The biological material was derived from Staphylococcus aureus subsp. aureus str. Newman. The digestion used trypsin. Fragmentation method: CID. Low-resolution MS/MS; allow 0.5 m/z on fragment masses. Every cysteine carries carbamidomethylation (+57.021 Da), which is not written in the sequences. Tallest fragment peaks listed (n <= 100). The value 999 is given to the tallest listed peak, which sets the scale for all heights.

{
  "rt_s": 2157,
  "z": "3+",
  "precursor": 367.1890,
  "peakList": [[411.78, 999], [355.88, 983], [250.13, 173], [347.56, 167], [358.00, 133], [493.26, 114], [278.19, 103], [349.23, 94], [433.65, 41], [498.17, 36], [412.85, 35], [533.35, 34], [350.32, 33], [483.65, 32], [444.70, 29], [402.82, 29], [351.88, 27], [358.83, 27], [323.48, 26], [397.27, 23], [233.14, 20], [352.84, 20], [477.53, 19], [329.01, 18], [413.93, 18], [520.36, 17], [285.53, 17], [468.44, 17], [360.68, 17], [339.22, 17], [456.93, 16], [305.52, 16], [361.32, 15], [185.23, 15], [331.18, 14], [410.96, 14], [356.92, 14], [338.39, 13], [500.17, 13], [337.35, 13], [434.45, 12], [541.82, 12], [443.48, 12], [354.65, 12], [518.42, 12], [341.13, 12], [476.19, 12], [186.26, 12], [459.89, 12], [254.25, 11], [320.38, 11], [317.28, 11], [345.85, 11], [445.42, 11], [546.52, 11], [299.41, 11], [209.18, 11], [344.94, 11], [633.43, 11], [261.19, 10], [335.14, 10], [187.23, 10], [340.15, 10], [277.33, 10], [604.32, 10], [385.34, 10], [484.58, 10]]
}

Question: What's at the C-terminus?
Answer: The residue is lysine (K).

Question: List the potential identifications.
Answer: NYPDNVIHK [95%]

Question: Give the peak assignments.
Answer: 250.13 a2 | 278.19 b2 | 358.00 b3-NH3 | 358.83 b3-NH3 iso1 | 397.27 y3 | 402.82 y7-H2O++ | 411.78 y7++ | 493.26 y8++

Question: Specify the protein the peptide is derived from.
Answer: Pyruvate carboxylase (pycA, A0A0H3JRU9), residues 623 to 631.